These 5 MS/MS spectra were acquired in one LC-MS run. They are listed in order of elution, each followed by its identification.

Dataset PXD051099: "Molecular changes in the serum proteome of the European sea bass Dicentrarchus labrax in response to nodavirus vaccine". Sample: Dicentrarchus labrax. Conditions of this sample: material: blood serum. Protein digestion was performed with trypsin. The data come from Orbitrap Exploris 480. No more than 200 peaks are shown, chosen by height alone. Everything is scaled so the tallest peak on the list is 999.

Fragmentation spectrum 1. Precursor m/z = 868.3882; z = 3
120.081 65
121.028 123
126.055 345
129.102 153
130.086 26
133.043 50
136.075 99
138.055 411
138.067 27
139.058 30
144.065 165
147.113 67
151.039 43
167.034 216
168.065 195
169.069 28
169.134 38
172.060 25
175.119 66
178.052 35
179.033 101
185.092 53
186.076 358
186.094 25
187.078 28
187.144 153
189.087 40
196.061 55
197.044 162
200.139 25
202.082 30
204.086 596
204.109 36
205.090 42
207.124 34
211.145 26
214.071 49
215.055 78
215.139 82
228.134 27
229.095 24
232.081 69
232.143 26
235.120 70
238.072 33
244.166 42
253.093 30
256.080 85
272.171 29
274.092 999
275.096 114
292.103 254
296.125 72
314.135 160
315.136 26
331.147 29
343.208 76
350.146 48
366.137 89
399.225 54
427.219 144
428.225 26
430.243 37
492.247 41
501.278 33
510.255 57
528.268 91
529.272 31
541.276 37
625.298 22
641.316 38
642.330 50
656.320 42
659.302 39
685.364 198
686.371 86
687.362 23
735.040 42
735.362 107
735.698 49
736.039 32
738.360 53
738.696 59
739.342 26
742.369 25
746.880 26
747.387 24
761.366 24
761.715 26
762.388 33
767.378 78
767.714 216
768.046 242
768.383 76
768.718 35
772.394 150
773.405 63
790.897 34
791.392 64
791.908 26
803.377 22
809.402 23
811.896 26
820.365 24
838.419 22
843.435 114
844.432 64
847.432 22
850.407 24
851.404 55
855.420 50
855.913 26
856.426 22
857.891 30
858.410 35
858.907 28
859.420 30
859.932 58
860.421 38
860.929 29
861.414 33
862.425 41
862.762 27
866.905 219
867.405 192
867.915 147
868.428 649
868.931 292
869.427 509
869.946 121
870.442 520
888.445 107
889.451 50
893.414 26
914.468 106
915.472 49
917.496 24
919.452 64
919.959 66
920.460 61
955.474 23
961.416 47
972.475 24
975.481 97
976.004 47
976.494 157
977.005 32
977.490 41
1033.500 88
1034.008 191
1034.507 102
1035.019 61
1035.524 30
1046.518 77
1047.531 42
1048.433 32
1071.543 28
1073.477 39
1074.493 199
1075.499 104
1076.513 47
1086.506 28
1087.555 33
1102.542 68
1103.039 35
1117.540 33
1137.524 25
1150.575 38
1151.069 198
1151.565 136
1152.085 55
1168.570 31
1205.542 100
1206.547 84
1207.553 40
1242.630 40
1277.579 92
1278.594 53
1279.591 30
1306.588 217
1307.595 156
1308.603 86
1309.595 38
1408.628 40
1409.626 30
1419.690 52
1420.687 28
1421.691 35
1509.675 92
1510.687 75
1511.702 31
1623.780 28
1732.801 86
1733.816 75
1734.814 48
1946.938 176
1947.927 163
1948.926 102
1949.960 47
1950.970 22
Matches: {"TLPSEITMC[Carbamidomethyl]AASPSASPAR with O-linked sugar of composition HexNAc1Hex1NeuAc1 (+656.228 Da) (unlocalised)": "90%"}
Matched peaks: 175.12 (y1), 343.21 (y3), 430.24 (y4), 501.28 (y5), 685.36 (y7), 772.39 (y8), 843.44 (y9), 914.47 (y10), 1074.49 (y11), 1205.54 (y12), 1306.59 (y13), 1419.69 (y14), 1732.80 (y17), 215.14 (b2), 399.23 (b4), 528.27 (b5), 510.26 (b5-H2O), 855.42 (b8-H2O), 187.14 (a2), 138.06 (HexNAc fragment), 144.07 (HexNAc fragment), 168.07 (HexNAc-2H2O), 186.08 (HexNAc-H2O), 204.09 (HexNAc), 274.09 (NeuAc-H2O), 292.10 (NeuAc), 366.14 (HexHexNAc), 1946.94 (Y0), 185.09 (internal-PS), 211.15 (internal-LP), 296.13 (internal-PSE-H2O), 314.14 (internal-PSE), 427.22 (internal-LPSE), 133.04 (imm C(cam)), 139.06 (HexNAc fragment iso1), 169.07 (HexNAc-2H2O iso1), 187.08 (HexNAc-H2O iso1), 205.09 (HexNAc iso1), 275.10 (NeuAc-H2O iso1), 315.14 (internal-PSE iso1), 428.23 (internal-LPSE iso1), 529.27 (b5 iso1), 686.37 (y7 iso1), 844.43 (y9 iso1), 856.43 (b8-H2O iso1), 915.47 (y10 iso1), 1075.50 (y11 iso1), 1206.55 (y12 iso1), 1207.55 (y12 iso2), 1307.60 (y13 iso1), 1308.60 (y13 iso2), 1309.60 (y13 iso3), 1420.69 (y14 iso1), 1421.69 (y14 iso2), 1733.82 (y17 iso1), 1734.81 (y17 iso2), 1947.93 (Y0 iso1), 1948.93 (Y0 iso2)

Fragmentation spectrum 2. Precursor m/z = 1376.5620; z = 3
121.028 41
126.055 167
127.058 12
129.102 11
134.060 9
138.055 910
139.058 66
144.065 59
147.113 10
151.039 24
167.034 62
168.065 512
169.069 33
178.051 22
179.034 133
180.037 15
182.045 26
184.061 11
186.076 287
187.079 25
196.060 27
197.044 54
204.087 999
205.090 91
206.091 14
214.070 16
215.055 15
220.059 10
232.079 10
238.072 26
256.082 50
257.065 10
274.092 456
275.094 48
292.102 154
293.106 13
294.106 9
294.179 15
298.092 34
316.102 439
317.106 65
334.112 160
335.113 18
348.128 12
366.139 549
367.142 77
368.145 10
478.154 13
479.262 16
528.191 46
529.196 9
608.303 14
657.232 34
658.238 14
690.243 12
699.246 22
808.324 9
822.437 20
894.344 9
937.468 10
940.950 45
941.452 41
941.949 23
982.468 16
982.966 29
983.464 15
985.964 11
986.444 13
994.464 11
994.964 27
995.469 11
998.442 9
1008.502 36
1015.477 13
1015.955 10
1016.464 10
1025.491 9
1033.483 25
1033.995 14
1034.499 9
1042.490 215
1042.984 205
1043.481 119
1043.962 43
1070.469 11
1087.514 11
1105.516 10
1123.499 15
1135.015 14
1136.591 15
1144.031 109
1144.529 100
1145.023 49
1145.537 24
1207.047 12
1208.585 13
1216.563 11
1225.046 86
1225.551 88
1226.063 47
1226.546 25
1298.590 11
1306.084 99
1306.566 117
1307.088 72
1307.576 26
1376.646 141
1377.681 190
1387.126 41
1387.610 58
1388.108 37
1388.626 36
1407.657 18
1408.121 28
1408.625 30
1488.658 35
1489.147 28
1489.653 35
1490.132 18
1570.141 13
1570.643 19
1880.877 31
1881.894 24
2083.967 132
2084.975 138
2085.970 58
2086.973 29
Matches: {"DEGN[Glycan:HexNAc5Hex4NeuAc2]DTLKADTIENAFK at M+1": "90%"}
Monoisotopic mass: 4125.6789 Da; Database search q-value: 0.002; Residues whose order the peaks leave open: D1-L7, A9-D10, T11-I12, N14-A15, F16-K17
Matched peaks: 294.18 (y2), 479.26 (y4), 608.30 (y5), 822.44 (y7), 1008.50 (y9), 1136.59 (y10), 129.10 (y1-H2O), 138.06 (HexNAc fragment), 144.07 (HexNAc fragment), 168.07 (HexNAc-2H2O), 186.08 (HexNAc-H2O), 204.09 (HexNAc), 274.09 (NeuAc-H2O), 292.10 (NeuAc), 366.14 (HexHexNAc), 528.19 (Hex2HexNAc), 657.23 (HexHexNAcNeuAc), 940.95 (Y0 2+), 1042.49 (Y1 2+), 1144.03 (Y2 2+), 1225.05 (Y3 2+), 1306.08 (Y4 2+), 1387.13 (Y5 2+), 1880.88 (Y0), 2083.97 (Y1), 139.06 (HexNAc fragment iso1), 169.07 (HexNAc-2H2O iso1), 187.08 (HexNAc-H2O iso1), 205.09 (HexNAc iso1), 206.09 (HexNAc iso2), 275.09 (NeuAc-H2O iso1), 293.11 (NeuAc iso1), 367.14 (HexHexNAc iso1), 368.15 (HexHexNAc iso2), 529.20 (Hex2HexNAc iso1), 658.24 (HexHexNAcNeuAc iso1), 941.45 (Y0 2+ iso1), 941.95 (Y0 2+ iso2), 1042.98 (Y1 2+ iso1), 1043.48 (Y1 2+ iso2), 1144.53 (Y2 2+ iso1), 1145.02 (Y2 2+ iso2), 1225.55 (Y3 2+ iso1), 1881.89 (Y0 iso1), 2084.98 (Y1 iso1), 2085.97 (Y1 iso2), 2086.97 (Y1 iso3)

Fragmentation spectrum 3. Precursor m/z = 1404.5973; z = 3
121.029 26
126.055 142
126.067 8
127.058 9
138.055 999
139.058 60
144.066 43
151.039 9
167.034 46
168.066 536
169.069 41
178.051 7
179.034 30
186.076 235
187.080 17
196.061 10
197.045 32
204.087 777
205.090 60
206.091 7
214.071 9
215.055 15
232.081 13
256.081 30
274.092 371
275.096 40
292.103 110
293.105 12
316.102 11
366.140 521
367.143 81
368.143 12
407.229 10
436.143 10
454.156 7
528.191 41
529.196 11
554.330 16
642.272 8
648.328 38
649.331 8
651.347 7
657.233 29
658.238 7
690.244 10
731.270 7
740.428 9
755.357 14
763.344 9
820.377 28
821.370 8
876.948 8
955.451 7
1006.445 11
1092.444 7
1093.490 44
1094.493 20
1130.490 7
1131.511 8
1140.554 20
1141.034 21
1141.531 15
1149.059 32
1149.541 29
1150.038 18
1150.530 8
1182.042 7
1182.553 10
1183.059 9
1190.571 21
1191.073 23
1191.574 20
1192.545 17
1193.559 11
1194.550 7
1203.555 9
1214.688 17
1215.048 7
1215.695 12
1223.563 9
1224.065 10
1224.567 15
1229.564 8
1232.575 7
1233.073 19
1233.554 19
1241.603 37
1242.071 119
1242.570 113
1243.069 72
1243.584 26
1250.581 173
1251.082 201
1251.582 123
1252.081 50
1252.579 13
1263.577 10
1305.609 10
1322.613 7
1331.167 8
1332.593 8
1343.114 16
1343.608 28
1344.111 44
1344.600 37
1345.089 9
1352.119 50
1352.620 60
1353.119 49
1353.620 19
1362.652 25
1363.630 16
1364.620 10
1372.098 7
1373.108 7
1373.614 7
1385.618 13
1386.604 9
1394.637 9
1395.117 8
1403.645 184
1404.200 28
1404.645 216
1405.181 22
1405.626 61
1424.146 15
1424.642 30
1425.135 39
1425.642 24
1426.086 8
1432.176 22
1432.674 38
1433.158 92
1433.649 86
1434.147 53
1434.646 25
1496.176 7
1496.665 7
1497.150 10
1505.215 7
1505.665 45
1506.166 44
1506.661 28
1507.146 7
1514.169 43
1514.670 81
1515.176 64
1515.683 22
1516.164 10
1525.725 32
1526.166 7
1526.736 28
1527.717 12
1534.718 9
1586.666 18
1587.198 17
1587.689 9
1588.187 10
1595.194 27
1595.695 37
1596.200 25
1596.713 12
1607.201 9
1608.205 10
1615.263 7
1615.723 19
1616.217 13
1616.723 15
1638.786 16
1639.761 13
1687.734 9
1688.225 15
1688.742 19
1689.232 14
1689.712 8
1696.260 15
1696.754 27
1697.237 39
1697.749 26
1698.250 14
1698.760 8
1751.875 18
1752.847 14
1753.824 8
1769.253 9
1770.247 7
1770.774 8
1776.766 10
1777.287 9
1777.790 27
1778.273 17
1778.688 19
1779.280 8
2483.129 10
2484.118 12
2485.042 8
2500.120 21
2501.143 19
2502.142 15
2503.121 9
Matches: {"QN[Glycan:HexNAc4Hex5NeuAc1]STDIIYGLVSWGDQC[Carbamidomethyl]GRK at M+1": "90%"}
Monoisotopic mass: 4209.7677 Da; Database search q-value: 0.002; Residues whose order the peaks leave open: Q1-D5, G9-L10, G14-D15, Q16-K20
Matched peaks: 648.33 (y5), 820.38 (y7), 1006.45 (y8), 1093.49 (y9), 1192.55 (y10), 1362.65 (y12), 1525.73 (y13), 1638.79 (y14), 1751.88 (y15), 755.36 (b7-NH3), 138.06 (HexNAc fragment), 144.07 (HexNAc fragment), 168.07 (HexNAc-2H2O), 186.08 (HexNAc-H2O), 204.09 (HexNAc), 274.09 (NeuAc-H2O), 292.10 (NeuAc), 366.14 (HexHexNAc), 528.19 (Hex2HexNAc), 657.23 (HexHexNAcNeuAc), 1149.06 (Y0 2+), 1250.58 (Y1 2+), 1352.12 (Y2 2+), 1433.16 (Y3 2+), 1514.17 (Y4 2+), 1595.19 (Y5 2+), 139.06 (HexNAc fragment iso1), 169.07 (HexNAc-2H2O iso1), 187.08 (HexNAc-H2O iso1), 205.09 (HexNAc iso1), 206.09 (HexNAc iso2), 275.10 (NeuAc-H2O iso1), 293.11 (NeuAc iso1), 367.14 (HexHexNAc iso1), 368.14 (HexHexNAc iso2), 529.20 (Hex2HexNAc iso1), 649.33 (y5 iso1), 658.24 (HexHexNAcNeuAc iso1), 1094.49 (y9 iso1), 1193.56 (y10 iso1), 1251.08 (Y1 2+ iso1), 1251.58 (Y1 2+ iso2), 1252.08 (Y1 2+ iso3), 1352.62 (Y2 2+ iso1), 1353.12 (Y2 2+ iso2), 1353.62 (Y2 2+ iso3), 1433.65 (Y3 2+ iso1), 1434.15 (Y3 2+ iso2), 1434.65 (Y3 2+ iso3), 1514.67 (Y4 2+ iso1), 1515.18 (Y4 2+ iso2), 1515.68 (Y4 2+ iso3), 1526.74 (y13 iso1), 1595.70 (Y5 2+ iso1), 1596.20 (Y5 2+ iso2), 1596.71 (Y5 2+ iso3)

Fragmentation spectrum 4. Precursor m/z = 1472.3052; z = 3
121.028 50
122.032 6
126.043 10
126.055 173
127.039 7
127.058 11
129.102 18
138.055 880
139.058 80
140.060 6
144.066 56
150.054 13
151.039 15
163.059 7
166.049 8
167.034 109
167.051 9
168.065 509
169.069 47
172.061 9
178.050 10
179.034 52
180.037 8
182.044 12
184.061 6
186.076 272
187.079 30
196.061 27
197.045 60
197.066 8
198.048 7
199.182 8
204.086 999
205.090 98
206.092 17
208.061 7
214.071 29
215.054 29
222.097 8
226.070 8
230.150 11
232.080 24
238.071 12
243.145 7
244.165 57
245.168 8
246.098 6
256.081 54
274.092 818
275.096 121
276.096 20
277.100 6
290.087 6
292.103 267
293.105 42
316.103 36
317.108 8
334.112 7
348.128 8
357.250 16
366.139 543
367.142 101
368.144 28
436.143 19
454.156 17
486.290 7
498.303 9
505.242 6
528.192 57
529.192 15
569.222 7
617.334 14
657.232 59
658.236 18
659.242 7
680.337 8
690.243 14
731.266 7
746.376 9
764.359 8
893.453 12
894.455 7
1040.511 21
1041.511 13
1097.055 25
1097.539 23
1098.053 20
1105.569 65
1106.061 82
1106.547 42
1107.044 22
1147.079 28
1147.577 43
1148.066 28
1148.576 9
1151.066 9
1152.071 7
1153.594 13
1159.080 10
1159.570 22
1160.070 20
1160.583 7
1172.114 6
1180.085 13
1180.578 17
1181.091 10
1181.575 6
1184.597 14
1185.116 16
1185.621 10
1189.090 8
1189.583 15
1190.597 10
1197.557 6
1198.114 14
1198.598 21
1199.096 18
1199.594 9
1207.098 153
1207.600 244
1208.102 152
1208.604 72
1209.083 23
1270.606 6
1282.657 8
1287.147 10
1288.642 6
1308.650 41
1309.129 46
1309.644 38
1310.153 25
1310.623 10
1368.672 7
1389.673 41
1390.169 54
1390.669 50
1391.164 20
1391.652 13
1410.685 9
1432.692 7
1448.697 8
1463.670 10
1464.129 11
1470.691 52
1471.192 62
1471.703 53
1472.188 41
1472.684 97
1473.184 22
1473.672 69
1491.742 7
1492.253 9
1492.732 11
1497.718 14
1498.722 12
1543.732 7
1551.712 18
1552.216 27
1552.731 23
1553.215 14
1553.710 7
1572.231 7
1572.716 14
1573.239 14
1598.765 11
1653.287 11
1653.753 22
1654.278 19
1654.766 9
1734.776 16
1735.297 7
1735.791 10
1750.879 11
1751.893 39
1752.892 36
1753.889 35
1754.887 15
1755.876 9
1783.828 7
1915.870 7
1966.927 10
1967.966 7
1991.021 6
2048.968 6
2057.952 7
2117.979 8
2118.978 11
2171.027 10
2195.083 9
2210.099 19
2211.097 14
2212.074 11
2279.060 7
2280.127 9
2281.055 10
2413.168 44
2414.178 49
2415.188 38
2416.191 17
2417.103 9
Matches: {"ALNKAN[Glycan:HexNAc4Hex5NeuAc2]TSQEIFFEMELPK": "90%"}
Monoisotopic mass: 4413.8814 Da; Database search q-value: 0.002; Residues whose order the peaks leave open: A1-N6, S8-E10, F13-E14, M15-E16, P18-K19
Matched peaks: 244.17 (y2), 357.25 (y3), 617.33 (y5), 893.45 (y7), 1040.51 (y8), 1153.59 (y9), 1497.72 (y12), 1598.77 (y13), 129.10 (y1-H2O), 138.06 (HexNAc fragment), 144.07 (HexNAc fragment), 168.07 (HexNAc-2H2O), 186.08 (HexNAc-H2O), 204.09 (HexNAc), 274.09 (NeuAc-H2O), 292.10 (NeuAc), 366.14 (HexHexNAc), 528.19 (Hex2HexNAc), 657.23 (HexHexNAcNeuAc), 1105.57 (Y0 2+), 1207.10 (Y1 2+), 1308.65 (Y2 2+), 1389.67 (Y3 2+), 1470.69 (Y4 2+), 1551.71 (Y5 2+), 2210.10 (Y0), 2413.17 (Y1), 243.15 (internal-NK), 139.06 (HexNAc fragment iso1), 140.06 (HexNAc fragment iso2), 169.07 (HexNAc-2H2O iso1), 187.08 (HexNAc-H2O iso1), 205.09 (HexNAc iso1), 206.09 (HexNAc iso2), 245.17 (y2 iso1), 275.10 (NeuAc-H2O iso1), 276.10 (NeuAc-H2O iso2), 277.10 (NeuAc-H2O iso3), 293.11 (NeuAc iso1), 367.14 (HexHexNAc iso1), 368.14 (HexHexNAc iso2), 529.19 (Hex2HexNAc iso1), 658.24 (HexHexNAcNeuAc iso1), 659.24 (HexHexNAcNeuAc iso2), 894.46 (y7 iso1), 1041.51 (y8 iso1), 1207.60 (Y1 2+ iso1), 1208.10 (Y1 2+ iso2), 1208.60 (Y1 2+ iso3), 1390.17 (Y3 2+ iso1), 1390.67 (Y3 2+ iso2), 1391.16 (Y3 2+ iso3), 1471.19 (Y4 2+ iso1), 1471.70 (Y4 2+ iso2), 1498.72 (y12 iso1), 1552.22 (Y5 2+ iso1), 2211.10 (Y0 iso1), 2414.18 (Y1 iso1), 2415.19 (Y1 iso2), 2416.19 (Y1 iso3)

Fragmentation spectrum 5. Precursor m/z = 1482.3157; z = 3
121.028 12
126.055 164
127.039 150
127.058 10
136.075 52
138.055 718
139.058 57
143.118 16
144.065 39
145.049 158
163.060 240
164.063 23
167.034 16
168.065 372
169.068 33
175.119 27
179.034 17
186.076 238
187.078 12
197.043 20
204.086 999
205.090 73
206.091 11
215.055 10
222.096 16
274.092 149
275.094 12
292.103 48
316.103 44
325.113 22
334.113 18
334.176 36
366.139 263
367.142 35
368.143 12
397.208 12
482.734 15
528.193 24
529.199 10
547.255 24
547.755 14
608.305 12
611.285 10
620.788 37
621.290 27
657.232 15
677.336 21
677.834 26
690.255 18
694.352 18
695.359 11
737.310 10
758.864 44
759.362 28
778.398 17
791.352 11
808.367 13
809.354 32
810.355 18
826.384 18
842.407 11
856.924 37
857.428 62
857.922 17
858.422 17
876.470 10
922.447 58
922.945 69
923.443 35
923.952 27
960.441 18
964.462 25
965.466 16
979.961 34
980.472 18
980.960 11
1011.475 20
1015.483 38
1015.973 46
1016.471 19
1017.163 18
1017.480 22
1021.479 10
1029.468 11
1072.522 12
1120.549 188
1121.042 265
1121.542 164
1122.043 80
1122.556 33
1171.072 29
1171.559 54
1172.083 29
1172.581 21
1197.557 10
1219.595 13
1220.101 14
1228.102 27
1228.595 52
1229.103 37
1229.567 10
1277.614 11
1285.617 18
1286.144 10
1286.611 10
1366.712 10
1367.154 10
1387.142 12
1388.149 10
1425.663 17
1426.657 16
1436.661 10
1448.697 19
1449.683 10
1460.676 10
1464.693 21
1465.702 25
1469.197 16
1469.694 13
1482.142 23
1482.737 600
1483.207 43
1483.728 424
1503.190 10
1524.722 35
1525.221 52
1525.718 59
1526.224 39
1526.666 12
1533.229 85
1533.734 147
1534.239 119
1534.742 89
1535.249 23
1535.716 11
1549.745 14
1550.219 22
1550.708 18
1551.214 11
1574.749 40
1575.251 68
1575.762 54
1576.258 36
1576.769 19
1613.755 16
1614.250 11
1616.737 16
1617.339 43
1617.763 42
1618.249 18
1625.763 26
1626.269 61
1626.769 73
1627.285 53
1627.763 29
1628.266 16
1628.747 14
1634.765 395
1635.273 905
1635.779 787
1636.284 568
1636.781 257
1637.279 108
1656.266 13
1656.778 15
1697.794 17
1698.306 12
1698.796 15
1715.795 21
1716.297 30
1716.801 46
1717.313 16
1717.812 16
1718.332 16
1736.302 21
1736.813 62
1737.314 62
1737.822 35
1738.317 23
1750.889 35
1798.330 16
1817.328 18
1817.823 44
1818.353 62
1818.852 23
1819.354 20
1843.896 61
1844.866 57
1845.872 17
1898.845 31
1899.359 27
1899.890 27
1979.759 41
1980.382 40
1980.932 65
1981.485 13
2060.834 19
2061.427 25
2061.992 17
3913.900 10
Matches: {"AVYYNNTPIADMPVYLFEGESWSSRR, glycosylated (about 1378 Da of glycan, composition uncertain), taking the precursor as the M+1 isotope peak": "90%"}
Matched peaks: 175.12 (y1), 778.40 (y6), 964.46 (y8), 482.73 (y8 2+), 547.26 (y9 2+), 620.79 (y10 2+), 677.34 (y11 2+), 758.86 (y12 2+), 856.92 (y14 2+), 1843.90 (y15), 922.45 (y15 2+), 979.96 (y16 2+), 1015.48 (y17 2+), 1120.55 (y19 2+), 1171.07 (y20 2+), 1228.10 (y21 2+), 334.18 (b3), 826.38 (b7), 1549.75 (b14), 1219.60 (y21-NH3 2+), 808.37 (b7-H2O), 809.35 (b7-NH3), 143.12 (a2), 138.06 (HexNAc fragment), 144.07 (HexNAc fragment), 168.07 (HexNAc-2H2O), 186.08 (HexNAc-H2O), 204.09 (HexNAc), 366.14 (HexHexNAc), 528.19 (Hex2HexNAc), 1533.23 (Y0 2+), 1634.77 (Y1 2+), 1736.30 (Y2 2+), 1817.33 (Y3 2+), 397.21 (internal-PIAD), 136.08 (imm Y), 139.06 (HexNAc fragment iso1), 169.07 (HexNAc-2H2O iso1), 187.08 (HexNAc-H2O iso1), 205.09 (HexNAc iso1), 206.09 (HexNAc iso2), 367.14 (HexHexNAc iso1), 368.14 (HexHexNAc iso2), 529.20 (Hex2HexNAc iso1), 547.76 (y9 2+ iso1), 621.29 (y10 2+ iso1), 677.83 (y11 2+ iso1), 759.36 (y12 2+ iso1), 810.36 (b7-NH3 iso1), 857.43 (y14 2+ iso1), 857.92 (y14 2+ iso2), 858.42 (y14 2+ iso3), 922.95 (y15 2+ iso1), 923.44 (y15 2+ iso2), 923.95 (y15 2+ iso3), 965.47 (y8 iso1), 1121.04 (y19 2+ iso1), 1121.54 (y19 2+ iso2), 1122.04 (y19 2+ iso3), 1220.10 (y21-NH3 2+ iso1), 1228.60 (y21 2+ iso1), 1229.10 (y21 2+ iso2), 1533.73 (Y0 2+ iso1), 1534.24 (Y0 2+ iso2), 1534.74 (Y0 2+ iso3), 1635.27 (Y1 2+ iso1), 1635.78 (Y1 2+ iso2), 1636.28 (Y1 2+ iso3), 1736.81 (Y2 2+ iso1), 1737.31 (Y2 2+ iso2), 1737.82 (Y2 2+ iso3), 1817.82 (Y3 2+ iso1)